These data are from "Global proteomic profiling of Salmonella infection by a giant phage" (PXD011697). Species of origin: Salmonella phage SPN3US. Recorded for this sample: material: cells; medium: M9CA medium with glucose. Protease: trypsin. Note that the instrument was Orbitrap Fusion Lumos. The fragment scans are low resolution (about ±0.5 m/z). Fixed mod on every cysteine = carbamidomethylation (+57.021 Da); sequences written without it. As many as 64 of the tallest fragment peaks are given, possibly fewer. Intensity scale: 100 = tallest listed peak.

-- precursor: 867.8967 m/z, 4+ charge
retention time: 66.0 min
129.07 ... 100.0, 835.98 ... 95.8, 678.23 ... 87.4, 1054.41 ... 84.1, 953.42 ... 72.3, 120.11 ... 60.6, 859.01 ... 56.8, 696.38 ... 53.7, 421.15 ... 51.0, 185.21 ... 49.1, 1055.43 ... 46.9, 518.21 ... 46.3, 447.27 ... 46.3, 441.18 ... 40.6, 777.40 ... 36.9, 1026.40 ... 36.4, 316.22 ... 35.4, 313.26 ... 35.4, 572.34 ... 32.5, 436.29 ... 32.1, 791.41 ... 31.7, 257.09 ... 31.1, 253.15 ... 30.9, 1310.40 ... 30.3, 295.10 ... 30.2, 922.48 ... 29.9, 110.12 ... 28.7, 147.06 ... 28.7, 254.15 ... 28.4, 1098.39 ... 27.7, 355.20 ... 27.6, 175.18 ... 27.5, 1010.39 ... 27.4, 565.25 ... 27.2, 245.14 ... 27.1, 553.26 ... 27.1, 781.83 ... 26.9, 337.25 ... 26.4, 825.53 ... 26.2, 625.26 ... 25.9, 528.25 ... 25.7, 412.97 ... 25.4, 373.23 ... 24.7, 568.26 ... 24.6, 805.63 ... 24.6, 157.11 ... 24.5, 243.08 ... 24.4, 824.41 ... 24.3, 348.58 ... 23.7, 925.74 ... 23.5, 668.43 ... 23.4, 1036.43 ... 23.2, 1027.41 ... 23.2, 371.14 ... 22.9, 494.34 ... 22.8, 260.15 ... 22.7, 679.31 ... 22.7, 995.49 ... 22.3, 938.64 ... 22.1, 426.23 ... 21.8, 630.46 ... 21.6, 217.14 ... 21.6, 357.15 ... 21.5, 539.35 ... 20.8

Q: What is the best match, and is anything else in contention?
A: {"RPWQGAQETPSQQMLPAHDPDCFLCAGNTR": "secure"}

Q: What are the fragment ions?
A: [(175.18, "y1"), (447.27, "y4"), (518.21, "y5"), (678.23, "y6"), (791.41, "y7"), (938.64, "y8"), (1098.39, "y9"), (1310.40, "y11"), (781.83, "y13(2+)"), (922.48, "y16(2+)"), (568.26, "b4"), (625.26, "b5"), (313.26, "b5(2+)"), (696.38, "b6"), (348.58, "b6(2+)"), (824.41, "b7"), (412.97, "b7(2+)"), (953.42, "b8"), (1054.41, "b9"), (157.11, "y1-18"), (373.23, "y3-17"), (1036.43, "b9-18"), (129.07, "a1"), (110.12, "Imm-H"), (120.11, "Imm-F"), (1055.43, "b9+i")]

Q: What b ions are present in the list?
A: b4, b5, b6, b7, b8 and b9.

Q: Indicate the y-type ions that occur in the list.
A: y1, y4, y5, y6, y7, y8, y9, y11, y13 and y16.

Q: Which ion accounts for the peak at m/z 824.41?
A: The ion b7 accounts for m/z 824.41: the first 7 residues (RPWQGAQ), charge 1+.

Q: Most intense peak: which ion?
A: What appears at m/z 129.07 is a1, namely the first residue (R), charge 1+, minus CO.